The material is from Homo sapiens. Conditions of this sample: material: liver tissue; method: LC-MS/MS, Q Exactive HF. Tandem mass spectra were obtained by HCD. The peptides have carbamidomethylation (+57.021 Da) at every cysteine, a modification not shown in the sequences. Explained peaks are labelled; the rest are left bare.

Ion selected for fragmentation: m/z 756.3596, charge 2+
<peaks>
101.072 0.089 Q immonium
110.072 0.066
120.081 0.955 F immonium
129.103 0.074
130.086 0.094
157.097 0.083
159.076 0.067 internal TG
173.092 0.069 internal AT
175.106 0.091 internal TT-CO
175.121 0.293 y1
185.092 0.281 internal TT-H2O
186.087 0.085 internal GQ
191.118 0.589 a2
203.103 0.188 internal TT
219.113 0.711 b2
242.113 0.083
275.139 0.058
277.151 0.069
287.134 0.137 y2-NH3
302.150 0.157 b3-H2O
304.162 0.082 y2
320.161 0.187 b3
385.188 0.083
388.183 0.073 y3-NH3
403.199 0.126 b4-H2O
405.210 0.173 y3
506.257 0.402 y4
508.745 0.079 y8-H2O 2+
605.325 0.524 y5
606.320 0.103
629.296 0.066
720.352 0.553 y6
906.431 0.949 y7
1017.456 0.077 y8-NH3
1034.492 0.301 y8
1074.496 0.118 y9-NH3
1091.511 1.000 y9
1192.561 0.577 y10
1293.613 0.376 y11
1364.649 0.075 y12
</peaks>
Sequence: FATTGQWDVTTER
Confidence in the match: high
Modified residues: none; Molecular formula: C66H98N18O23; Precursor error: -0.4 ppm; Protein: Flavin-containing monooxygenase 3 (FMO3, P31513); Neutral mass: 1510.705 Da; Order not fixed by the main ion series: none